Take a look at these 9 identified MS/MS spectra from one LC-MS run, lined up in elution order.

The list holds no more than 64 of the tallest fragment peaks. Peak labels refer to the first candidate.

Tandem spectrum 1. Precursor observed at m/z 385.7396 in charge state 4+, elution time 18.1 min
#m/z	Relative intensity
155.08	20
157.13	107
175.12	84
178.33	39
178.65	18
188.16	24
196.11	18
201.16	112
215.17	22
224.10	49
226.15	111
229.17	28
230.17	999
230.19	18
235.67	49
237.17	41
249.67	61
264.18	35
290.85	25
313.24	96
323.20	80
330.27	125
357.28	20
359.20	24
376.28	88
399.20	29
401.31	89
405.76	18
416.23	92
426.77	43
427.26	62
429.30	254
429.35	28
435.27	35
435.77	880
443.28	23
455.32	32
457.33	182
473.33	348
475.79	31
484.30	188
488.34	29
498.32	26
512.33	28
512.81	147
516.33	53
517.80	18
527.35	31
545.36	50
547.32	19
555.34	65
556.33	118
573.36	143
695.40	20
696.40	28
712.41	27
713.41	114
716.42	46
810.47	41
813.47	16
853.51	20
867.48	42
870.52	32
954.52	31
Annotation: y1 = 175.12, y3 = 359.20, y4 = 416.23, y6^2 = 435.77, y6^3 = 290.85, y7^2 = 484.30, y7^3 = 323.20, y8^2 = 512.81, y9^2 = 556.33, b2 = 429.30, b3 = 516.33, b4 = 573.36, y4-NH3 = 399.20, y6-NH3 = 853.51, y6-H2O^2 = 426.77, y6-NH3^2 = 427.26, y7-NH3^2 = 475.79, y9-H2O^2 = 547.32, b3-H2O = 498.32, b3-H2O^2 = 249.67, b4-H2O = 555.34, a1 = 330.27, a2 = 401.31, a3 = 488.34, a4 = 545.36, internal GP = 155.08, internal PK[+229.1629] = 455.32, intact tag = 230.17
Top hit: K[+229.1629]ASGPPK[+229.1629]GPSR (95%)

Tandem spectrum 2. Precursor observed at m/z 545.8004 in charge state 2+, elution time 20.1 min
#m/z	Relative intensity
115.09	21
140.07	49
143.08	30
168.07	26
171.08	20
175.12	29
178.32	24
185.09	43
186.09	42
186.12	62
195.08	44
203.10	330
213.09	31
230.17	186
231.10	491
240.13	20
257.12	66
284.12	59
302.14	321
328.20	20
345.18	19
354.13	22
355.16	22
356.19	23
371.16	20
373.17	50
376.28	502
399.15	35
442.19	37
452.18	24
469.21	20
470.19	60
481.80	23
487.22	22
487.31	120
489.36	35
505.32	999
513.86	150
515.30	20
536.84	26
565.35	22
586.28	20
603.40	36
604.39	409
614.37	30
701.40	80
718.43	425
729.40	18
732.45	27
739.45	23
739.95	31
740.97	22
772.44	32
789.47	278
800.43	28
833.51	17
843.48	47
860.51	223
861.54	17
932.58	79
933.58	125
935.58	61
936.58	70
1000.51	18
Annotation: y1 = 376.28, y2 = 505.32, y3 = 604.39, y4 = 718.43, y5 = 789.47, y6 = 860.51, b2 = 231.10, b3 = 302.14, b4 = 373.17, b5 = 487.22, b6 = 586.28, y2-H2O = 487.31, y4-NH3 = 701.40, y5-NH3 = 772.44, y6-NH3 = 843.48, b2-H2O = 213.09, b3-H2O = 284.12, b4-H2O = 355.16, b5-H2O = 469.21, b5-NH3 = 470.19, a2 = 203.10, a4 = 345.18, internal AA-CO = 115.09, internal AA = 143.08, internal AN = 186.09, internal AAN = 257.12, intact tag = 230.17
Top hit: TEAANVEK[+229.1629] (99%)

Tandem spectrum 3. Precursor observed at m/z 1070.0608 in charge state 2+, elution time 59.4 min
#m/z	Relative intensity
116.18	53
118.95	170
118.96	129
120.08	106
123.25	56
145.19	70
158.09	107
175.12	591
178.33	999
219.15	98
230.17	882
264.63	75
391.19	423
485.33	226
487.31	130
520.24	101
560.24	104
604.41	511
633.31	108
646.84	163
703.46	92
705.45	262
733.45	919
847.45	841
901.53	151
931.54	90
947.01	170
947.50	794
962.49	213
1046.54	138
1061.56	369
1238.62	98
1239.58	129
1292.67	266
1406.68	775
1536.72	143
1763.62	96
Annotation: y1 = 175.12, y3 = 391.19, y4 = 520.24, y5 = 633.31, y7 = 847.45, y8 = 962.49, y12 = 1406.68, b3 = 604.41, b4 = 733.45, b6 = 901.53, b9 = 1292.67, b9^2 = 646.84, y1-NH3 = 158.09, a2 = 219.15, a4 = 705.45, p-NH3^2 = 1061.56, internal K[+229.1629]E = 487.31, internal PAFED = 560.24, imm. F = 120.08, intact tag = 230.17
Top hit: FVK[+229.1629]EPAFEDITLESER (99%)

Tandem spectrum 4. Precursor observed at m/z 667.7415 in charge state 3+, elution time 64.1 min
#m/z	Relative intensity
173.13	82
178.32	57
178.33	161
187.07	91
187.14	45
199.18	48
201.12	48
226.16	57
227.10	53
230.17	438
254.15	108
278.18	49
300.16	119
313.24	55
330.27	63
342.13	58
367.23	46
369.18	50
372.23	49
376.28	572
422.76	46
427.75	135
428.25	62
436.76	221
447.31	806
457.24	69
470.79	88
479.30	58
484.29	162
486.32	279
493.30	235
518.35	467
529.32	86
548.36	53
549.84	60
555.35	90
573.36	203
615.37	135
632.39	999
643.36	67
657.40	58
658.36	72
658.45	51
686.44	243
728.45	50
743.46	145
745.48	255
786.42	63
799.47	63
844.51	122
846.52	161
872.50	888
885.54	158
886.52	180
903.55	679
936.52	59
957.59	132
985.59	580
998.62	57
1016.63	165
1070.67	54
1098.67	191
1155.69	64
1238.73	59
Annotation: y1 = 376.28, y2 = 447.31, y3 = 518.35, y4 = 632.39, y5 = 745.48, y6 = 846.52, y7 = 903.55, y8 = 1016.63, b2 = 486.32, b3 = 573.36, b4 = 686.44, b5 = 743.46, b5^2 = 372.23, b6 = 872.50, b6^2 = 436.76, b7 = 985.59, b7^2 = 493.30, b8 = 1098.67, b8^2 = 549.84, b9 = 1155.69, y4-NH3 = 615.37, y5-NH3 = 728.45, y7-H2O = 885.54, y7-NH3 = 886.52, y8-H2O = 998.62, b3-H2O = 555.35, b3-H2O^2 = 278.18, b6-H2O^2 = 427.75, b6-NH3^2 = 428.25, b7-H2O^2 = 484.29, b10-H2O = 1238.73, a1 = 330.27, a4 = 658.45, a6 = 844.51, a7 = 957.59, internal SL-CO = 173.13, internal GE = 187.07, internal SL = 201.12, internal LGE = 300.16, intact tag = 230.17
Top hit: K[+229.1629]QSLGELIGTLNAAK[+229.1629] (95%)

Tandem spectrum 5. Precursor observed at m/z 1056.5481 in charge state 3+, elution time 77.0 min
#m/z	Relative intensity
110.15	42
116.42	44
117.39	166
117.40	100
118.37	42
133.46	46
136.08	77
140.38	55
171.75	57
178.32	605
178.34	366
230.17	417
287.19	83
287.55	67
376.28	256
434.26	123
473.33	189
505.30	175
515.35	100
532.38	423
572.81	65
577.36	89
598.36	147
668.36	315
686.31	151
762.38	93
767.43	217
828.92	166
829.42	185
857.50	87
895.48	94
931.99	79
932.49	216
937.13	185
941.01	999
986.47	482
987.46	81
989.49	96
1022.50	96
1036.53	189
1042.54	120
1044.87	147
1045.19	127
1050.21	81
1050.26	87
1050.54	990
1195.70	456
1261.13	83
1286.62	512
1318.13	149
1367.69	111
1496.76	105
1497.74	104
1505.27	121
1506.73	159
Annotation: y1 = 376.28, y2 = 532.38, y8 = 1195.70, y8^2 = 598.36, y14^2 = 941.01, b1 = 287.19, b2 = 434.26, b3 = 505.30, b4 = 668.36, b5 = 767.43, b6 = 895.48, b7 = 1042.54, b9 = 1286.62, b12^2 = 828.92, b15^2 = 986.47, b21^2 = 1318.13, y2-NH3 = 515.35, y5-NH3 = 857.50, y14-H2O^2 = 931.99, y14-NH3^2 = 932.49, b10-H2O = 1367.69, p-H2O^3 = 1050.21, p-NH3^3 = 1050.54, imm. Y = 136.08, intact tag = 230.17, b12^2 isotope = 829.42
Top hit: [+229.1629]-GFAYVQFEDVRDAEDALHNLDRK[+229.1629] selected as M+1 (99%)

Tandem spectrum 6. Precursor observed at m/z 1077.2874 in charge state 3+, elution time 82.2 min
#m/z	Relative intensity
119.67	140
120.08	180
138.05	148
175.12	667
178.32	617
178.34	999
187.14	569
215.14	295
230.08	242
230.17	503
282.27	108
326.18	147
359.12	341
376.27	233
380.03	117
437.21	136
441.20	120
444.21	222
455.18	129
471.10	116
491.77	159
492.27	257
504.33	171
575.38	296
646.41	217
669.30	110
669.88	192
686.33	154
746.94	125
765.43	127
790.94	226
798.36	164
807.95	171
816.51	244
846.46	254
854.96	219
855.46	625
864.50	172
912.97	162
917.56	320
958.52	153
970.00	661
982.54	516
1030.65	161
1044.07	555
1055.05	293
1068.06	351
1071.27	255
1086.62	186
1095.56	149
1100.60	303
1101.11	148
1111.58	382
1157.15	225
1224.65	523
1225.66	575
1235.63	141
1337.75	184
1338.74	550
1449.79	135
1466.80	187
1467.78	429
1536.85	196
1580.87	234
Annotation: y1 = 376.27, y3 = 504.33, y4 = 575.38, y5 = 646.41, y7 = 816.51, y8 = 917.56, y9 = 1030.65, b12^2 = 807.95, b13^2 = 864.50, b15^2 = 958.52, b17^2 = 1044.07, b18^2 = 1100.60, b19^2 = 1157.15, p-H2O^3 = 1071.27, imm. F = 120.08, intact tag = 230.17
Top hit: ILESDRK[+229.1629]EPLFGISTGNLITGLAAGAK[+229.1629] (90%)

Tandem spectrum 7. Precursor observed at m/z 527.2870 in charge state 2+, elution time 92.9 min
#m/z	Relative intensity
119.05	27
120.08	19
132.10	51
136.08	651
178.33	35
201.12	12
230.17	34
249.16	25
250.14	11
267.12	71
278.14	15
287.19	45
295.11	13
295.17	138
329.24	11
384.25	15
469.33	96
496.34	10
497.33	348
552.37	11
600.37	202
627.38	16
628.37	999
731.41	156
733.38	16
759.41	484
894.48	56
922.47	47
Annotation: y1 = 132.10, y2 = 295.17, b1 = 287.19, b2 = 384.25, b3 = 497.33, b4 = 628.37, b5 = 759.41, b6 = 922.47, a3 = 469.33, a4 = 600.37, a5 = 731.41, a6 = 894.48, internal MY-CO = 267.12, internal MY = 295.11, imm. Y = 136.08, intact tag = 230.17
Top hit: [+229.1629]-GPLMMYI (99%)

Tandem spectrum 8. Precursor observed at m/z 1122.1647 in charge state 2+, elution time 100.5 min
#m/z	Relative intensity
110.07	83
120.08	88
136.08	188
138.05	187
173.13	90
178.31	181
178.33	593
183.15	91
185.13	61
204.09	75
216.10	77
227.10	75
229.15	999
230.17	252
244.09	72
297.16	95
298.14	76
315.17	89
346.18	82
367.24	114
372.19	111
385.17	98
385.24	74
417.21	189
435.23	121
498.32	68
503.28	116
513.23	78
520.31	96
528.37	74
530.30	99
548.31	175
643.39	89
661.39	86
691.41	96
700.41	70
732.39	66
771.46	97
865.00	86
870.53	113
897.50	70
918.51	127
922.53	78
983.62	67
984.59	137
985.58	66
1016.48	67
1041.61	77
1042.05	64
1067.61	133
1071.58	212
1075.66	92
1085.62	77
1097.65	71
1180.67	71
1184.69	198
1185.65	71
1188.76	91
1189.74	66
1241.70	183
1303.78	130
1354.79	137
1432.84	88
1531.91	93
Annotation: y2 = 229.15, y5 = 498.32, b2 = 185.13, b4 = 435.23, b5 = 548.31, b6 = 661.39, b9 = 1188.76, b10 = 1303.78, y9-H2O = 922.53, b4-H2O = 417.21, b5-H2O = 530.30, b7-H2O = 700.41, b10-H2O^2 = 643.39, b14-NH3^2 = 865.00, a5 = 520.31, internal VNT-H2O = 297.16, internal VNT = 315.17, internal VGIP = 367.24, internal NTVG = 372.19, internal GLK[+229.1629] = 528.37, imm. Y = 136.08, intact tag = 230.17
Top hit: IAYSLLGLK[+229.1629]DQVNTVGIPI (90%)

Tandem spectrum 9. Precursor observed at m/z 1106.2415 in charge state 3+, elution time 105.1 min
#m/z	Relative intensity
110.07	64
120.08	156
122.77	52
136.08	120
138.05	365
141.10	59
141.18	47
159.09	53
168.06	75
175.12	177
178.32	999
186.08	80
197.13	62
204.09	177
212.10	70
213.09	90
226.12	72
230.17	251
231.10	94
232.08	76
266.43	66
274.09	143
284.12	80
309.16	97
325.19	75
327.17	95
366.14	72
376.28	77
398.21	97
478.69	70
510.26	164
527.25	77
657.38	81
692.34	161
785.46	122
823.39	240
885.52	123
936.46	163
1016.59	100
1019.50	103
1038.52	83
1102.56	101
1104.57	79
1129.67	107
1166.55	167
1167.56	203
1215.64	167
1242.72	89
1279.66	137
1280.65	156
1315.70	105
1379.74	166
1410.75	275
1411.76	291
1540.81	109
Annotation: y1 = 175.12, y7 = 885.52, y12 = 1410.75, b4 = 692.34, b5 = 823.39, b6 = 936.46, b8 = 1166.55, b9 = 1279.66, b7-H2O = 1019.50, internal PAD = 284.12, internal PTQ = 327.17, internal PTQA = 398.21, intact tag = 230.17, b8 isotope = 1167.56, y12 isotope = 1411.76
Top hit: [+229.1629]-VM[+15.9949]SEMLTELVPTQAEPADLELLQELNR selected as M+2 (85%)

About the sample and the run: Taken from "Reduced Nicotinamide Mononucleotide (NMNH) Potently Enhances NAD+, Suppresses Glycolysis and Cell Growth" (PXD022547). Sample species: Homo sapiens. Sample details: material: cultured cells. The peptides come from proteins digested with trypsin. Mass spectrometer: Orbitrap Fusion Lumos. Fragmentation method: HCD.